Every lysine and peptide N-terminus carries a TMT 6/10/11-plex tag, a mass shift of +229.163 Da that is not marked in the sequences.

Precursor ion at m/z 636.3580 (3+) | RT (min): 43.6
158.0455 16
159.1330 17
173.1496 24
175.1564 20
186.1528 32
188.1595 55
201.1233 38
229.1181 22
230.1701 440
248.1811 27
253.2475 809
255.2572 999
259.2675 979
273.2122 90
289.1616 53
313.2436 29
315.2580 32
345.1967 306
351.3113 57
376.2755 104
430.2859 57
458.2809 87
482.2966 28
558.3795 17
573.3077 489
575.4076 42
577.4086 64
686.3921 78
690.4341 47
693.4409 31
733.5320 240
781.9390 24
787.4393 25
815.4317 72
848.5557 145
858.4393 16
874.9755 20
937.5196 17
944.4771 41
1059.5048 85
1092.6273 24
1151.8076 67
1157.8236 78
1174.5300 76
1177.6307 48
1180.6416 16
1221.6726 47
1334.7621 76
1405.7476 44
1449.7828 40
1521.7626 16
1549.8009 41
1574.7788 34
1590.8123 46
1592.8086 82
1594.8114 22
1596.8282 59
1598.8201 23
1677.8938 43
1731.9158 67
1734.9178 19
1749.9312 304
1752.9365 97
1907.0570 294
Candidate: DIDIEEDDKK (secure, 99%)
Mods: only the fixed ones; Calculated monoisotopic mass: 1906.0504 Da; Error: +0.9 ppm; Share of listed intensity explained: 37%; Bond coverage: 9 of 9; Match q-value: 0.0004; From protein: Uncharacterized protein (KIW84_032973, A0A9D4XWD7); Position in protein: 149-158; Observed mass: 1906.052 Da; Order not fixed by the main ion series: none
Interpreted peaks:
376.2755  y1
733.5320  y2
848.5557  y3
482.2966  y4++
1092.6273  y5
1221.6726  y6
1334.7621  y7
1449.7828  y8
781.9390  y9++
345.1967  b1
458.2809  b2
573.3077  b3
686.3921  b4
815.4317  b5
944.4771  b6
1059.5048  b7
1174.5300  b8
430.2859  a2
787.4393  a5
1907.0570  prec
230.1701  intact tag

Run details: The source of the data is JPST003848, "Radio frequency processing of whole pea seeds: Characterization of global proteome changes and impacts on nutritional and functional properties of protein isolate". The material is from Lathyrus oleraceus subsp. oleraceus. Conditions of this sample: material: seed protein isolate. Digestion: trypsin. The peptides were measured on Q Exactive.